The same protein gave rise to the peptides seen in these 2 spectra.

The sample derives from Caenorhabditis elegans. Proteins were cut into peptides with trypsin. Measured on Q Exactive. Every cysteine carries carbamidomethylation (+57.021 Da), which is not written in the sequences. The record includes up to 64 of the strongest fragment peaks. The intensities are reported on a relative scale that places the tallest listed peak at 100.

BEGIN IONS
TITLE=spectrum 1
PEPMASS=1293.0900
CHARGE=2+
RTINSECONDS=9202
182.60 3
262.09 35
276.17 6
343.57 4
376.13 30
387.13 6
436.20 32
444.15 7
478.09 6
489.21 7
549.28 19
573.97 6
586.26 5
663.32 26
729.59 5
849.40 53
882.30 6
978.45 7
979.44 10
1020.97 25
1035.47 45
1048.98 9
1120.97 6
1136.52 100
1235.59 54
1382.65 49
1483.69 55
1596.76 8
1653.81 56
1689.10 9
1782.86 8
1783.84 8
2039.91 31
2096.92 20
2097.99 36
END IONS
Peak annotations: 262.09 is b2+; 276.17 is y2+; 376.13 is b3+; 387.13 is internal-PCE; 436.20 is y3+; 444.15 is internal-GPCE; 489.21 is b4+; 549.28 is y4+; 663.32 is y5+; 849.40 is y6+; 978.45 is y7+; 1035.47 is y8+; 1048.98 is y18++; 1136.52 is y9+; 1235.59 is y10+; 1382.65 is y11+; 1483.69 is y12+; 1596.76 is y13+; 1653.81 is y14+; 1782.86 is y15+; 2039.91 is y17+; 2096.92 is y18+
Best candidate: TCNLGPCEGLTFVTGEWNLCTR
Assignment confidence: 99%
Also possible: n/a

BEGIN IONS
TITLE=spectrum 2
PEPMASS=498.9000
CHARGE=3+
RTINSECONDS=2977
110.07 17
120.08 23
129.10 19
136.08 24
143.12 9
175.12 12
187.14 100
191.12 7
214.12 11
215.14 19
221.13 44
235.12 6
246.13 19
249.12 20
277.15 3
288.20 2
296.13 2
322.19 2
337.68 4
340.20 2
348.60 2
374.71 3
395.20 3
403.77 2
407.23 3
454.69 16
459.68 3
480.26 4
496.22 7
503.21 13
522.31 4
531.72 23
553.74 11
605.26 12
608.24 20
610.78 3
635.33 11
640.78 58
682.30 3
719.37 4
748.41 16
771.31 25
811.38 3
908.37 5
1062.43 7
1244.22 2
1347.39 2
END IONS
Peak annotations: 110.07 is Imm-H; 120.08 is Imm-F; 136.08 is Imm-Y; 175.12 is y1+; 187.14 is a2+; 215.14 is b2+; 235.12 is internal-PH; 454.69 is y7++; 503.21 is y8++; 531.72 is y9++; 605.26 is y10++; 608.24 is y5+; 640.78 is y11++; 771.31 is y6+; 908.37 is y7+; 1062.43 is y9+
Best candidate: TIAFGPHYSGCER
Assignment confidence: 99%
Also possible: n/a

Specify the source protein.
Papilin (mig-6, O76840).